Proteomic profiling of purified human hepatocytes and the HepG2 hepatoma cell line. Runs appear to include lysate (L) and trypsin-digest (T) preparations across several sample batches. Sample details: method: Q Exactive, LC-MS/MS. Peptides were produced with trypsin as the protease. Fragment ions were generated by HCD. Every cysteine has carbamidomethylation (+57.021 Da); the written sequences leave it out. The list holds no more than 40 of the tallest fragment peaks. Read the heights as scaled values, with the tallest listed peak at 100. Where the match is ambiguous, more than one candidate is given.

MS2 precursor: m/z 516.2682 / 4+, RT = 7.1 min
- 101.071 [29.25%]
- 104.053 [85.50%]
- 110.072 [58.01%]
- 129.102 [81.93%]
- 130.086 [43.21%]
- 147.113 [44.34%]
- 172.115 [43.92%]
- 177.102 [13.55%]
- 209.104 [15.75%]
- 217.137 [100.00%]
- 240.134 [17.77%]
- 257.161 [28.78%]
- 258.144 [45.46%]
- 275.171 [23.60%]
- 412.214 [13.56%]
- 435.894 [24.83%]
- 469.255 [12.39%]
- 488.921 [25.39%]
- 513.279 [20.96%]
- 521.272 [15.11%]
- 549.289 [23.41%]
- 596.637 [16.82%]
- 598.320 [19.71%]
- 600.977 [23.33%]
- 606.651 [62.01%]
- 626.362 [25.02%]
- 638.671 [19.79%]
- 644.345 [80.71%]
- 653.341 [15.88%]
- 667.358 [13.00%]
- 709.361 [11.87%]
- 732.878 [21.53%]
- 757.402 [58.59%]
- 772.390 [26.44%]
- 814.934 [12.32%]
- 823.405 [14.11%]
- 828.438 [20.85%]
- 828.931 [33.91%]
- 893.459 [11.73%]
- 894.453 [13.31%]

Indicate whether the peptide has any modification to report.
Nope.

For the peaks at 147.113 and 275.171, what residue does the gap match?
The interval measures 128.058 and matches glutamine (Q), residue mass 128.059.

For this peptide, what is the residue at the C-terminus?
K = lysine.

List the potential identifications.
MLQRIDAHNTRQPPEQK 0.90

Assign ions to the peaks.
147.113 -> y1, 275.171 -> y2, 598.320 -> y5, 549.289 -> y9^2+, 412.214 -> y10^3+, 653.341 -> y11^2+, 435.894 -> y11^3+, 606.651 -> y15^3+, 644.345 -> y16^3+, 757.402 -> b6, 828.438 -> b7, 732.878 -> b12^2+, 488.921 -> b12^3+, 521.272 -> b13^3+, 894.453 -> b15^2+, 596.637 -> b15^3+, 129.102 -> y1-H2O, 130.086 -> y1-NH3, 257.161 -> y2-H2O, 258.144 -> y2-NH3, 217.137 -> a2, 209.104 -> int. AH, 513.279 -> int. QRID, 101.071 -> Q immonium, 104.053 -> M immonium, 110.072 -> H immonium

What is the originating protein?
Ketohexokinase (KHK, P50053), residues 149 to 165.